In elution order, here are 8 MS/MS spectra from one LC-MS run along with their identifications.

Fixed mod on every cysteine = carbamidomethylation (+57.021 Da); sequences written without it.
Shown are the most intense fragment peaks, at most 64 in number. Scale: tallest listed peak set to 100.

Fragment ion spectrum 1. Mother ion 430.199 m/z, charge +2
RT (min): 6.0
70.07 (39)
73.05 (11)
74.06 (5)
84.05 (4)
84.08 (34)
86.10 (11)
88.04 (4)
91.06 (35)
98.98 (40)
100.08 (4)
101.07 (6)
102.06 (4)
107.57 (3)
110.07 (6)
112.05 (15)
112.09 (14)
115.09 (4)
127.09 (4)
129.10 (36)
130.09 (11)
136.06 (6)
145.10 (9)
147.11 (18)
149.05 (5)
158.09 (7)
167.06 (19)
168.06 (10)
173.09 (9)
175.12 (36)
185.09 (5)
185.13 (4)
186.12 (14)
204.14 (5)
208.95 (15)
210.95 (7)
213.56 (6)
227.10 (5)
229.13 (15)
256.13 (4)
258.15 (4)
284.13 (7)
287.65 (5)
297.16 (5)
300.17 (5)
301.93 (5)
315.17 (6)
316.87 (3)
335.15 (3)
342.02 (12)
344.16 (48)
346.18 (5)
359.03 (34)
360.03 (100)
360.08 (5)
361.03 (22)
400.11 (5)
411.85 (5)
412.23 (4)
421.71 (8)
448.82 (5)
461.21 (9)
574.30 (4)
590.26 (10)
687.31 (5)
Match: ATPEDNGR
Confidence: probable
Chemical formula: C33H54N12O15
Theoretical neutral mass: 858.3832 Da
Fragment assignments: 175.12 -> y1 +R; 346.18 -> y3 +NG; 461.21 -> y4 +D; 590.26 -> y5 +E; 687.31 -> y6 +P; 344.16 -> y6(2+); 173.09 -> b2 +AT; 158.09 -> y1-NH3; 335.15 -> y6-H2O(2+); 145.10 -> a2; 70.07 -> Imm-P; 74.06 -> Imm-T; 84.05 -> Imm-E-H2O; 88.04 -> Imm-D; 102.06 -> Imm-E; 112.09 -> Imm-R-NH3

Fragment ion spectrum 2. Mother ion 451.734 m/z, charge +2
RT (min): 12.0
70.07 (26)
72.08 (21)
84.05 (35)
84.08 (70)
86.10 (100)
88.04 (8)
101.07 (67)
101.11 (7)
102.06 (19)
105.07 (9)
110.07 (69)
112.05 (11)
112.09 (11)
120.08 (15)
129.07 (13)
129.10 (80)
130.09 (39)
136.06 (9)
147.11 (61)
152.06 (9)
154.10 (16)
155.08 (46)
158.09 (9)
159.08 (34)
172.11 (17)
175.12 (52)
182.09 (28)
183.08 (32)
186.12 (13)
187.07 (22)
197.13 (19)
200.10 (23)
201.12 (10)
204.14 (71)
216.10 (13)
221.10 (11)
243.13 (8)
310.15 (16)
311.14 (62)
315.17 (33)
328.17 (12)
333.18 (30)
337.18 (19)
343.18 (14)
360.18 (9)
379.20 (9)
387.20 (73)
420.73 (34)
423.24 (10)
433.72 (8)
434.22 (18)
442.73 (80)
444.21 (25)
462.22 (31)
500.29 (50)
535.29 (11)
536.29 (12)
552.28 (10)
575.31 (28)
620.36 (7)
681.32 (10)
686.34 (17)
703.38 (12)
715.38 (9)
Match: QAQLEEGK
Confidence: secure
Chemical formula: C37H63N11O15
Theoretical neutral mass: 901.4505 Da
Fragment assignments: 147.11 -> y1 +K; 204.14 -> y2 +G; 333.18 -> y3 +E; 462.22 -> y4 +E; 575.31 -> y5 +L; 200.10 -> b2 +QA; 328.17 -> b3 +Q; 129.10 -> y1-H2O; 130.09 -> y1-NH3; 186.12 -> y2-H2O; 315.17 -> y3-H2O; 444.21 -> y4-H2O; 686.34 -> y6-NH3; 343.18 -> y6-H2O(2+); 182.09 -> b2-H2O; 183.08 -> b2-NH3; 310.15 -> b3-H2O; 311.14 -> b3-NH3; 423.24 -> b4-H2O; 552.28 -> b5-H2O; 681.32 -> b6-H2O; 101.07 -> a1; 172.11 -> a2; 442.73 -> p-H2O(2+); 159.08 -> internal-EG-CO; 187.07 -> internal-EG; 243.13 -> internal-LE; 84.05 -> Imm-E-H2O; 84.08 -> Imm-K-NH3; 86.10 -> Imm-L/I; 101.11 -> Imm-K; 102.06 -> Imm-E

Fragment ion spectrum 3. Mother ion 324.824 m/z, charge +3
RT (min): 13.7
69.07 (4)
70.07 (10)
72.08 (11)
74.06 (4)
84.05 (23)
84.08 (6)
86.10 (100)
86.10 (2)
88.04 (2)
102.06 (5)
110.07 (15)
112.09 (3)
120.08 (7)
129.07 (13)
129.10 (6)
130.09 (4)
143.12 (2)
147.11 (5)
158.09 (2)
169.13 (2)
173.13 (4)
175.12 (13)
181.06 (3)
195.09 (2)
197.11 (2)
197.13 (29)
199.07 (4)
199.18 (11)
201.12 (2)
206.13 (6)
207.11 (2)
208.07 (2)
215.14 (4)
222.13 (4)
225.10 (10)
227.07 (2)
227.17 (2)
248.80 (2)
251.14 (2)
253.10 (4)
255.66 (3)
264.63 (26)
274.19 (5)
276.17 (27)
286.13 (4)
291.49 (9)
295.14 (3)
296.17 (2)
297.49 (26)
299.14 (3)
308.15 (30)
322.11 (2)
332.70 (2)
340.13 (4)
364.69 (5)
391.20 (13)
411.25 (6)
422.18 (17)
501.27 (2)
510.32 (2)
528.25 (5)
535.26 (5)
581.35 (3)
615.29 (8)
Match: EDM(ox)AVHVR
Confidence: probable
Chemical formula: C39H65N13O14S
Theoretical neutral mass: 971.4495 Da
Fragment assignments: 175.12 -> y1 +R; 274.19 -> y2 +V; 411.25 -> y3 +H; 206.13 -> y3(2+); 510.32 -> y4 +V; 255.66 -> y4(2+); 581.35 -> y5 +A; 158.09 -> y1-NH3; 227.07 -> b2-H2O; 102.06 -> a1; 72.08 -> Imm-V; 84.05 -> Imm-E-H2O; 88.04 -> Imm-D; 110.07 -> Imm-H; 112.09 -> Imm-R-NH3

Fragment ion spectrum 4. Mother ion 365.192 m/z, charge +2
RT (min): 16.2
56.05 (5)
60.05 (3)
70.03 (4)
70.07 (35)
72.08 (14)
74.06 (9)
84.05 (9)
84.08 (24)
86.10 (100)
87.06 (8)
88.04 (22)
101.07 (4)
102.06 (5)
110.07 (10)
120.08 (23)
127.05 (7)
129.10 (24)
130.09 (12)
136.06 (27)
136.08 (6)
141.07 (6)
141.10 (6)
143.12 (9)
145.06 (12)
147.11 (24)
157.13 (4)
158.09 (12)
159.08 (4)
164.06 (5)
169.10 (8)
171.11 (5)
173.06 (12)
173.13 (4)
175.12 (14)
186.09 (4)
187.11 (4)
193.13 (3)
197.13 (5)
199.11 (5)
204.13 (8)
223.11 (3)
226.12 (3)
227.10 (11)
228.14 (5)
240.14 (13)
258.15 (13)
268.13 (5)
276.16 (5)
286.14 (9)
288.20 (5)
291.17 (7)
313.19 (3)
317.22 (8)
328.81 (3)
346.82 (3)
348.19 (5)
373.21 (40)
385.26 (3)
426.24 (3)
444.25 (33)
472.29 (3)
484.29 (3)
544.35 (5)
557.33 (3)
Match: DGLAPEK
Confidence: secure
Chemical formula: C31H52N8O12
Theoretical neutral mass: 728.3705 Da
Fragment assignments: 147.11 -> y1 +K; 276.16 -> y2 +E; 373.21 -> y3 +P; 444.25 -> y4 +A; 557.33 -> y5 +L; 173.06 -> b2 +DG; 286.14 -> b3 +L; 129.10 -> y1-H2O; 130.09 -> y1-NH3; 426.24 -> y4-H2O; 268.13 -> b3-H2O; 88.04 -> a1; 145.06 -> a2; 258.15 -> a3; 141.10 -> internal-AP-CO; 143.12 -> internal-GL-CO; 169.10 -> internal-AP; 171.11 -> internal-GL; 199.11 -> internal-PE-CO; 227.10 -> internal-PE; 70.07 -> Imm-P; 84.05 -> Imm-E-H2O; 84.08 -> Imm-K-NH3; 86.10 -> Imm-L/I; 102.06 -> Imm-E

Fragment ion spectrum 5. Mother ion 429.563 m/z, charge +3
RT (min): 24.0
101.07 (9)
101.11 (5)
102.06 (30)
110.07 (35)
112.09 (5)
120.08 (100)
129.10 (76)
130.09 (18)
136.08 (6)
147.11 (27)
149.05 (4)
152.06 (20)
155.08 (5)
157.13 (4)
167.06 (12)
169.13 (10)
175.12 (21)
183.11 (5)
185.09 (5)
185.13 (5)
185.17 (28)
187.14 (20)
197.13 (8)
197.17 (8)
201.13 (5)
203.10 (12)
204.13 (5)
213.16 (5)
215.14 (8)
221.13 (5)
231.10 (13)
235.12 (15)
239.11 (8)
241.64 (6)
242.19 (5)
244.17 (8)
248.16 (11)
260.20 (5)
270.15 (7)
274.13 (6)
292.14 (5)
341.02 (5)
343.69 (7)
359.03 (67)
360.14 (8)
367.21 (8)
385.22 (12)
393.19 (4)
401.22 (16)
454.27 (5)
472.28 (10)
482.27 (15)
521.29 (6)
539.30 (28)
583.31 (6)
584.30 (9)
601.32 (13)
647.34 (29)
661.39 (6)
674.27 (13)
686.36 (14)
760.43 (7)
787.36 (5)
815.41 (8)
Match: KLTEEFGPHTK
Confidence: secure
Chemical formula: C58H91N15O18
Theoretical neutral mass: 1285.6667 Da
Fragment assignments: 147.11 -> y1 +K; 248.16 -> y2 +T; 385.22 -> y3 +H; 482.27 -> y4 +P; 241.64 -> y4(2+); 539.30 -> y5 +G; 270.15 -> y5(2+); 686.36 -> y6 +F; 343.69 -> y6(2+); 815.41 -> y7 +E; 242.19 -> b2 +KL; 472.28 -> b4 +TE; 601.32 -> b5 +E; 129.10 -> y1-H2O; 130.09 -> y1-NH3; 367.21 -> y3-H2O; 521.29 -> y5-H2O; 454.27 -> b4-H2O; 583.31 -> b5-H2O; 584.30 -> b5-NH3; 101.11 -> a1; 292.14 -> internal-GPH; 360.14 -> internal-TEE; 102.06 -> Imm-E; 110.07 -> Imm-H; 120.08 -> Imm-F

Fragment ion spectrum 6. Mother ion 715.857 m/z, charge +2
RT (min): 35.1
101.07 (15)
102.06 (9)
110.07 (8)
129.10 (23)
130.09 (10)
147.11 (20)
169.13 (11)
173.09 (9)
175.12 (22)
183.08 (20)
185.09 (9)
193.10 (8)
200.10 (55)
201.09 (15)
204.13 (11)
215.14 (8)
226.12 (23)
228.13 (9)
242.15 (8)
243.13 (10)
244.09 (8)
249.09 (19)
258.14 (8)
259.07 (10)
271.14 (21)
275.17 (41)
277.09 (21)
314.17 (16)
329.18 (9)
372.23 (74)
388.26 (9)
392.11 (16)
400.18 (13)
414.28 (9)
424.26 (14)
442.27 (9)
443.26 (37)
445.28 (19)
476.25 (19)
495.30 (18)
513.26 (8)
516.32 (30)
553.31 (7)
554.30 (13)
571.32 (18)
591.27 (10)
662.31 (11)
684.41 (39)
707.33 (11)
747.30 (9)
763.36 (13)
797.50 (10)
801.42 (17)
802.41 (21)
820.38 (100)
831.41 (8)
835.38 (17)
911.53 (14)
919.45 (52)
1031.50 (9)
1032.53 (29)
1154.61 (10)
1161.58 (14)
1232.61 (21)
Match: M(ox)EDQNIIQAPQK
Confidence: probable
Chemical formula: C59H99N17O22S
Theoretical neutral mass: 1429.6871 Da
Fragment assignments: 147.11 -> y1 +K; 275.17 -> y2 +Q; 372.23 -> y3 +P; 443.26 -> y4 +A; 571.32 -> y5 +Q; 684.41 -> y6 +I; 797.50 -> y7 +I; 911.53 -> y8 +N; 1154.61 -> y10 +DQ; 277.09 -> b2 +M(ox)E; 392.11 -> b3 +D; 747.30 -> b6 +QNI; 129.10 -> y1-H2O; 130.09 -> y1-NH3; 258.14 -> y2-NH3; 554.30 -> y5-NH3; 259.07 -> b2-H2O; 249.09 -> a2; 101.07 -> Imm-Q; 102.06 -> Imm-E

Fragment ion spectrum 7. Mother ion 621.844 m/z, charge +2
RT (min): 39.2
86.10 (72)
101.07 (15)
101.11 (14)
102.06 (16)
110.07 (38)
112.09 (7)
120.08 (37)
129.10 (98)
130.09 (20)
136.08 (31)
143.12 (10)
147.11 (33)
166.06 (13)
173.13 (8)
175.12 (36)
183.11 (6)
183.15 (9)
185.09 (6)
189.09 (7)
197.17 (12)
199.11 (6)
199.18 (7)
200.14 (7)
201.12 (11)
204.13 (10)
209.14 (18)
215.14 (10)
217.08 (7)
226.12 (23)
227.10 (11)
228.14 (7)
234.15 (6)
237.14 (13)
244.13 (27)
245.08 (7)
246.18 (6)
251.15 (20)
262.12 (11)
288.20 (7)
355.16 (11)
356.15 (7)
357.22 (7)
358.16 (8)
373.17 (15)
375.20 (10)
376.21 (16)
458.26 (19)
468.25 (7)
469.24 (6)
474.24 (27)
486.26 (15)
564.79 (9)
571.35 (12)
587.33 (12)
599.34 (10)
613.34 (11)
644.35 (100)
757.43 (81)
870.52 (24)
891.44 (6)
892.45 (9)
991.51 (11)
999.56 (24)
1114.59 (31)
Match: KDEILGIANNR
Confidence: secure
Chemical formula: C52H91N17O18
Theoretical neutral mass: 1241.6728 Da
Fragment assignments: 175.12 -> y1 +R; 474.24 -> y4 +ANN; 587.33 -> y5 +I; 644.35 -> y6 +G; 757.43 -> y7 +L; 870.52 -> y8 +I; 999.56 -> y9 +E; 1114.59 -> y10 +D; 244.13 -> b2 +KD; 373.17 -> b3 +E; 486.26 -> b4 +I; 599.34 -> b5 +L; 226.12 -> b2-H2O; 227.10 -> b2-NH3; 355.16 -> b3-H2O; 356.15 -> b3-NH3; 468.25 -> b4-H2O; 101.11 -> a1; 458.26 -> a4; 571.35 -> a5; 217.08 -> internal-DE-CO; 245.08 -> internal-DE; 358.16 -> internal-DEI; 86.10 -> Imm-L/I; 102.06 -> Imm-E; 112.09 -> Imm-R-NH3

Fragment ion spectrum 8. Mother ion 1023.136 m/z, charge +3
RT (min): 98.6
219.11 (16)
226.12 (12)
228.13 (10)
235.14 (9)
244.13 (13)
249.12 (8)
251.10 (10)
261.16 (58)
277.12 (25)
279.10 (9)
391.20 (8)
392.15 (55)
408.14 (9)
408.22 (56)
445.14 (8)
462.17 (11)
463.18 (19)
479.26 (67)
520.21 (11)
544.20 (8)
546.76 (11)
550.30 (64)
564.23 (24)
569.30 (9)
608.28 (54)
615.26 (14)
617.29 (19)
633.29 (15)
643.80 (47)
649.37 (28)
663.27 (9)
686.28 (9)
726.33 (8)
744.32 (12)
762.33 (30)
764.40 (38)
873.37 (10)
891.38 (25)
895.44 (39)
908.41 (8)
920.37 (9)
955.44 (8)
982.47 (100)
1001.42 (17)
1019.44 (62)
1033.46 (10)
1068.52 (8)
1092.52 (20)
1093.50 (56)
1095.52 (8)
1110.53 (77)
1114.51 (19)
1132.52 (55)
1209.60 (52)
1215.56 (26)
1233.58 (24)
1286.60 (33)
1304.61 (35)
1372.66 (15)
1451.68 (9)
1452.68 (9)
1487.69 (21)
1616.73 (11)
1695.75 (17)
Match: VGTDM(ox)LEEQITAFEDYVQSMDVAAFNK
Confidence: secure
Chemical formula: C133H203N31O48S2
Theoretical neutral mass: 3066.3838 Da
Fragment assignments: 261.16 -> y2 +NK; 408.22 -> y3 +F; 479.26 -> y4 +A; 550.30 -> y5 +A; 649.37 -> y6 +V; 764.40 -> y7 +D; 895.44 -> y8 +M; 982.47 -> y9 +S; 1110.53 -> y10 +Q; 1209.60 -> y11 +V; 1372.66 -> y12 +Y; 1487.69 -> y13 +D; 1616.73 -> y14 +E; 520.21 -> b5; 633.29 -> b6 +L; 762.33 -> b7 +E; 891.38 -> b8 +E; 1019.44 -> b9 +Q; 1132.52 -> b10 +I; 1233.58 -> b11 +T; 1304.61 -> b12 +A; 1451.68 -> b13 +F; 1695.75 -> b15 +ED; 244.13 -> y2-NH3; 391.20 -> y3-NH3; 1092.52 -> y10-H2O; 1093.50 -> y10-NH3; 546.76 -> y10-H2O(2+); 569.30 -> b6-CH4SO; 744.32 -> b7-H2O; 873.37 -> b8-H2O; 955.44 -> b9-CH4SO; 1001.42 -> b9-H2O; 1068.52 -> b10-CH4SO; 1114.51 -> b10-H2O; 1215.56 -> b11-H2O; 1286.60 -> b12-H2O; 219.11 -> internal-AF; 228.13 -> internal-VQ; 249.12 -> internal-FE-CO; 251.10 -> internal-DY-CO; 277.12 -> internal-FE; 279.10 -> internal-DY; 392.15 -> internal-FED; 408.14 -> internal-EDY; 462.17 -> internal-QSMD; 463.18 -> internal-AFED; 1452.68 -> b13+i

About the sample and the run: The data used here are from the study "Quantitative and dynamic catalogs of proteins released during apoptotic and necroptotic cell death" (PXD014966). The sample material stems from Homo sapiens. Conditions of this sample: time: 1 h; method: label-free. The protease used was trypsin. Fragmentation mode: HCD.